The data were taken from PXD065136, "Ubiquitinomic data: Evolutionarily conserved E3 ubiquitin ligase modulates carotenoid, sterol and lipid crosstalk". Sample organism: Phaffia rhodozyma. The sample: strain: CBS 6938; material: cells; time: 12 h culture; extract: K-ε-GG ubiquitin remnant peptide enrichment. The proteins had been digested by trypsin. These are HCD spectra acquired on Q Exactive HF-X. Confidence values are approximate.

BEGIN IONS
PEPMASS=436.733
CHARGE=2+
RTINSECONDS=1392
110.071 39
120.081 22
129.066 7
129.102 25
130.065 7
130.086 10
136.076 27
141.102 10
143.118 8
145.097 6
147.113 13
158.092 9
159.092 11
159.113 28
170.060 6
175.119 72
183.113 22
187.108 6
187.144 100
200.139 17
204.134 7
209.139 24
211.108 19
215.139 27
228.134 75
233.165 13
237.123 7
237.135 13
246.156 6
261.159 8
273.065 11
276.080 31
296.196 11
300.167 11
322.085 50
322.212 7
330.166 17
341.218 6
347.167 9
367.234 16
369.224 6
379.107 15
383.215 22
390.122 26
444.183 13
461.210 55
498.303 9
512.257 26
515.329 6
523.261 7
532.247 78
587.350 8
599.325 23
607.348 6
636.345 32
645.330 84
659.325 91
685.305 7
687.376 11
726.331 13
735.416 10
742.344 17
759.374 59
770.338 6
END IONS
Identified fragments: y1 175.119; y3 347.167; y4 461.210; y5 532.247; y6 645.330; y7 759.374; b2 228.134; b3 341.218; y1-NH3 158.092; y4-NH3 444.183; y7-NH3 742.344; b2-NH3 211.108; a2 200.139
Sequences that fit:
  INLANGDR (0.99)
Modifications: none | Formula: C35H61N13O13 | Theoretical neutral mass: 871.4512 Da | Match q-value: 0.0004 | Source protein: Ps16 protein (A0A0F7SR68) | Residues: 76-83 | Species: Phaffia rhodozyma | Neutral mass: 871.451 Da